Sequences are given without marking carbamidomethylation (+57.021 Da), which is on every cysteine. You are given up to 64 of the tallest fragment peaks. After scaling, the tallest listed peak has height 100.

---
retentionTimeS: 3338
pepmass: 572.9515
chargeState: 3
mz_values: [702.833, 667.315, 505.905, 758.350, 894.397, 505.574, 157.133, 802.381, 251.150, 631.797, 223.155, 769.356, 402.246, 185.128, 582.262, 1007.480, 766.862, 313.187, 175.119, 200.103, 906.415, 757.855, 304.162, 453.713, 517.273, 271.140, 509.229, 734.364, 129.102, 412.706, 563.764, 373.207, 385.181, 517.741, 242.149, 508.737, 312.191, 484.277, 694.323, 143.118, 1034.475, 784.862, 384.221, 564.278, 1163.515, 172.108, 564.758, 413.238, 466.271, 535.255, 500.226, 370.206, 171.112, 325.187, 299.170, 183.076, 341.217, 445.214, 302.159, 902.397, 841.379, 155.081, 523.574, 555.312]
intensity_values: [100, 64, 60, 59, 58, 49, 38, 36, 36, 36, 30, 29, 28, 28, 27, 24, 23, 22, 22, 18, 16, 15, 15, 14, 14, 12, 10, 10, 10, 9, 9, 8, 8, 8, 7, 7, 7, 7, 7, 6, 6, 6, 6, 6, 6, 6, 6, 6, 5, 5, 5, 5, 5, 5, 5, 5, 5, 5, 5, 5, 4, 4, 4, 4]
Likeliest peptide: LAQAAVEQHHDDGGIR
Assignment confidence: secure, 99%
Modified residues: none | Formula: C71H113N25O25 | Monoisotopic mass: 1715.8339 Da | Precursor error: -0.7 ppm | Neutral mass: 1715.833 Da
Fragment annotation: 702.833 [y(13)++], 667.315 [y(12)++], 758.350 [y(14)-NH3++], 157.133 [a(2)], 802.381 [y(15)++], 631.797 [y(11)++], 769.356 [y(7)], 402.246 [y(4)], 185.128 [b(2)], 582.262 [y(10)++], 766.862 [y(14)++], 313.187 [b(3)], 175.119 [y(1)], 200.103 [AQ internal], 906.415 [y(8)], 757.855 [y(14)-H2O++], 453.713 [y(8)++], 517.273 [y(5)], 271.140 [AQA internal], 509.229 [y(9)-NH3++], 385.181 [y(7)++], 517.741 [y(9)++], 242.149 [AAV internal], 508.737 [y(9)-H2O++], 694.323 [y(13)-NH3++], 143.118 [AV-CO internal], 1034.475 [y(9)], 384.221 [b(4)], 1163.515 [y(10)], 172.108 [AQ-CO internal], 535.255 [y(15)+++], 370.206 [QAAV internal], 171.112 [AV internal]

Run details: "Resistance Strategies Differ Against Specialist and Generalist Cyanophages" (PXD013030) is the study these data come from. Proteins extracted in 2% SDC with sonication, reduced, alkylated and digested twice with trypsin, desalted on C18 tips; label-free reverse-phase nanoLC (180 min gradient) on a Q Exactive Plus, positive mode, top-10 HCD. Experimental condition: organism: Synechococcus; treatment: cyanophage infection. The peptides come from proteins digested with trypsin. Peptide fragmentation: HCD.